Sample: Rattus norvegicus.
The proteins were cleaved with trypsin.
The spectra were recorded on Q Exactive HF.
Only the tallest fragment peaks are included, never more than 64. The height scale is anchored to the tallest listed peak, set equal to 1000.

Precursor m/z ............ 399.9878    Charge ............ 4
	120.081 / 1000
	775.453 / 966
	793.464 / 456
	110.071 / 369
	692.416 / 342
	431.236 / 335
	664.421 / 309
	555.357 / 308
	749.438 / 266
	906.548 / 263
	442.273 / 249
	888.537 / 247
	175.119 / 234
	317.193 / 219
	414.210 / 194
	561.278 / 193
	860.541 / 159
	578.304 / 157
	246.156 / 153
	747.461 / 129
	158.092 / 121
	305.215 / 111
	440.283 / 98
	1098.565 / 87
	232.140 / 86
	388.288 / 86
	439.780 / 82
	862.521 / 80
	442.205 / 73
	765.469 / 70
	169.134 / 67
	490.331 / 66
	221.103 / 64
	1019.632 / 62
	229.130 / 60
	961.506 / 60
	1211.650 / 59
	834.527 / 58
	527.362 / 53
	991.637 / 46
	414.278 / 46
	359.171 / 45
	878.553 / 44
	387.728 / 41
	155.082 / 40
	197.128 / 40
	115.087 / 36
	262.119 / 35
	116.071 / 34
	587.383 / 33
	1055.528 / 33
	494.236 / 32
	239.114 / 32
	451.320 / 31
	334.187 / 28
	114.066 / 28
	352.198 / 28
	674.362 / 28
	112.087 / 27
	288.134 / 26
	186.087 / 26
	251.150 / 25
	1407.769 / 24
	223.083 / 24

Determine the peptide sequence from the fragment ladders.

The precursor, m/z 399.9878 with charge state 4+, has neutral mass 1595.922 Da.

y-ion series, C-terminus onward, starting at 19.018 (water plus a proton):
y1 175.119: +156.101 = R
y2 246.156: +71.037 = A
y3 317.193: +71.037 = A
y4 431.236: +114.043 = N
y5 578.304: +147.068 = F
Step from the final y ion to the whole peptide (MH+): 1018.63 = an open gap

b-ion series, N-terminus onward, starting at 1.007 (a proton):
b1 442.273: +441.266 = H with the terminal +304.21
b2 555.357: +113.084 = L/I
b3 692.416: +137.059 = H
b4 793.464: +101.048 = T
b5 906.548: +113.084 = L/I
b6 1019.632: +113.084 = L/I

This spectrum was matched to (+304.21)-HLHTLIFNAAR, which has a computed mass of 1595.922 Da. These steps cannot tell L from I.

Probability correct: 99%
Matched peaks:
175.119 → y1
246.156 → y2
317.193 → y3
431.236 → y4
578.304 → y5
442.273 → b1
555.357 → b2
692.416 → b3
793.464 → b4
906.548 → b5
1019.632 → b6
158.092 → y1-NH3
229.130 → y2-NH3
414.210 → y4-NH3
561.278 → y5-NH3
674.362 → y6-NH3
775.453 → b4-H2O
888.537 → b5-H2O
414.278 → a1
527.362 → a2
664.421 → a3
765.469 → a4
878.553 → a5
991.637 → a6
186.087 → int NA
221.103 → int HT-H2O
239.114 → int HT
251.150 → int LH
262.119 → int FN
334.187 → int LHT-H2O
352.198 → int LHT
110.071 → imm H
112.087 → imm R-NH3
120.081 → imm F
305.215 → intact tag